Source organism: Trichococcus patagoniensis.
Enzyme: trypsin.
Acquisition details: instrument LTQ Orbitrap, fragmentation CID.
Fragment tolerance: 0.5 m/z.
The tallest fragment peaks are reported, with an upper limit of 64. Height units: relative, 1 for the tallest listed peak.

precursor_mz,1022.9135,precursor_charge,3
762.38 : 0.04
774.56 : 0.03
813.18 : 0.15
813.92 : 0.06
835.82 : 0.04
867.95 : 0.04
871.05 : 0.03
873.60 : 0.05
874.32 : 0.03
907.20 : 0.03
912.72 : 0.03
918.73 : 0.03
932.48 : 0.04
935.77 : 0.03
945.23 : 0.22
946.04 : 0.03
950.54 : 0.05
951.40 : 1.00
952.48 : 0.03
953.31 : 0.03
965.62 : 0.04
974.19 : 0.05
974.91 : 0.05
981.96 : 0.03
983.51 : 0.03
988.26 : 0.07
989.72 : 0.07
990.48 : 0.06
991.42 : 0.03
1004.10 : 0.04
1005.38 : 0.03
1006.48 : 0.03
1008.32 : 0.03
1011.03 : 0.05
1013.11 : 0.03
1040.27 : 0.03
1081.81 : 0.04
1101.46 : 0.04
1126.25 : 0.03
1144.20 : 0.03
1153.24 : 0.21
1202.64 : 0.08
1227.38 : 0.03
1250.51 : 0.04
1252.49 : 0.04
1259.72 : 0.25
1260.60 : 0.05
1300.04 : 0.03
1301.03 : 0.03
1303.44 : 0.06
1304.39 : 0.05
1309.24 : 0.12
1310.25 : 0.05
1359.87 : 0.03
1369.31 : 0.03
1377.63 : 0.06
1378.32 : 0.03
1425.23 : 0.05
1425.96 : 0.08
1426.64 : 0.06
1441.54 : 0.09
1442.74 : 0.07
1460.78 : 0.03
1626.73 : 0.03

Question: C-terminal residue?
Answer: That is lysine (K).

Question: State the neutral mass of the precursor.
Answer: Applying (m/z − 1.00728) × 3 yields 3065.719 Da.

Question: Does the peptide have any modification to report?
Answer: Negative.

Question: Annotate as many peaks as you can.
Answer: 1101.46 y11 | 1303.44 y13 | 813.18 y16 2+ | 1153.24 y23 2+ | 1309.24 y26 2+ | 1377.63 y27 2+ | 951.40 y28 3+ | 1227.38 b12 | 1441.54 b14 | 945.23 y28-H2O 3+ | 1202.64 y12 or y24 2+ | 1259.72 y25 2+ or b25-H2O 2+ | 1304.39 y13 isotope

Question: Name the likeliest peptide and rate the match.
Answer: SKPHVNVGTIGHVDHGKTTLTAAITTVLAK
Confidence: very high, 99%

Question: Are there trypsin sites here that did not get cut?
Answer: 1, on the C-terminal side of K17.

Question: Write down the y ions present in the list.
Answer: y11, y13, y16, y23, y26, y27 and y28.

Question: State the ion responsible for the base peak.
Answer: The peak at m/z 951.40 comes from y28 3+, that is, the last 28 residues (PHVNVGTIGHVDHGKTTLTAAITTVLAK), charge 3+.